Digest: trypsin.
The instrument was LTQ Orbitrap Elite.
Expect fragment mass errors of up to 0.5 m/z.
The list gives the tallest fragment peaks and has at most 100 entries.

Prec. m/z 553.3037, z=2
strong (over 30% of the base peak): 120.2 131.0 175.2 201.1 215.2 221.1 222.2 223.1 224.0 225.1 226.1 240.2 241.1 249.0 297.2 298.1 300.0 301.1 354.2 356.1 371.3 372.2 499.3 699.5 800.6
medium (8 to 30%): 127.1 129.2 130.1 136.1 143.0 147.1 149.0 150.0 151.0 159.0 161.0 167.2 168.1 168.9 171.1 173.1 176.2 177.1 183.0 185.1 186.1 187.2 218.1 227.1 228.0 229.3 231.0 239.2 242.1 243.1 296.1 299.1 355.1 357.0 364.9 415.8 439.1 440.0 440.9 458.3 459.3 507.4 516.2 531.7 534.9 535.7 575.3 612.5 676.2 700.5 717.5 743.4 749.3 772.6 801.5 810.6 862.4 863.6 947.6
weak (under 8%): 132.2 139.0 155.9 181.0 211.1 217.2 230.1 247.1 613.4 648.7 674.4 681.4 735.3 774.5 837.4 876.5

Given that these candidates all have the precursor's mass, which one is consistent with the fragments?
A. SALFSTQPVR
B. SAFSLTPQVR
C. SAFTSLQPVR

The answer is C. Matched b and y ions stand at 7 for A, 7 for B and 9 for C.

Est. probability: 99%
Peak identities: 120.2 is F immonium; 131.0 is a2; 159.0 is b2; 175.2 is y1; 371.3 is y3; 499.3 is y4; 612.5 is y5; 613.4 is y5 isotope; 681.4 is y6-H2O; 699.5 is y6; 700.5 is y6 isotope; 735.3 is b7; 800.6 is y7; 801.5 is y7 isotope; 947.6 is y8